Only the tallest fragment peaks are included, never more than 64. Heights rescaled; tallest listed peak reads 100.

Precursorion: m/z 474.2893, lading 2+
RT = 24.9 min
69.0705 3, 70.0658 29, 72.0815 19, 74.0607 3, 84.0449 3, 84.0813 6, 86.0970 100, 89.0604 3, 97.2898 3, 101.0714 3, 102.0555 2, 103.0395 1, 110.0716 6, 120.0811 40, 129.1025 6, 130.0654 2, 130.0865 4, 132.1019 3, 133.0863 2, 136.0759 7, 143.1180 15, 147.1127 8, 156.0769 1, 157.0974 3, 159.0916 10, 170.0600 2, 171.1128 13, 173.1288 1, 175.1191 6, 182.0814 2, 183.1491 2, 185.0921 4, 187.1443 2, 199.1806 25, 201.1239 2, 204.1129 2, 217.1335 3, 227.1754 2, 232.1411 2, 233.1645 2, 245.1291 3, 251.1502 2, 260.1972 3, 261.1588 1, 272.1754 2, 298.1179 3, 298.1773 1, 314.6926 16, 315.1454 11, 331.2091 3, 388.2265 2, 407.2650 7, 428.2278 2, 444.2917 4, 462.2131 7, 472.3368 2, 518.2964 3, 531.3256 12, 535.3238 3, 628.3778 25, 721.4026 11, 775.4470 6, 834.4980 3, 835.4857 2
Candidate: IIWQFIK (confident, 99%)
Formula: C49H74N10O9
Mass error: +0.0 ppm
Share of listed intensity explained: 53%
From protein: Isocitrate dehydrogenase [NADP], mitochondrial (IDH2, P48735)
Residues: 61-67
Protein's organism: Homo sapiens
Order not shown by the fragments: none
Labelled peaks: 86.0970 Imm-L/I; 120.0811 Imm-F; 199.1806 a2; 315.1454 int WQ; 721.4026 y5; 159.0916 Imm-W; 147.1127 y1; 407.2650 y3; 462.2131 int WQF; 129.1025 y1-H2O; 84.0813 Imm-K-NH3; 130.0865 y1-NH3; 101.0714 Imm-Q; 260.1972 y2; 84.0449 Imm-Q-NH3; 535.3238 y4; 518.2964 y4-NH3; 227.1754 b2; 428.2278 int IWQ; 233.1645 int FI-CO; 261.1588 int FI

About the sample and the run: The sample analysed here came from Homo sapiens. Recorded for this sample: material: cerebral thrombus; clinical group: acute ischemic stroke with large vessel occlusion; treatment: mechanical thrombectomy; extract: gel portion 130-40 kDa, in-gel tryptic digest. Cleaved with trypsin. The mass spectrometer used was Q Exactive, with HCD as the fragmentation method.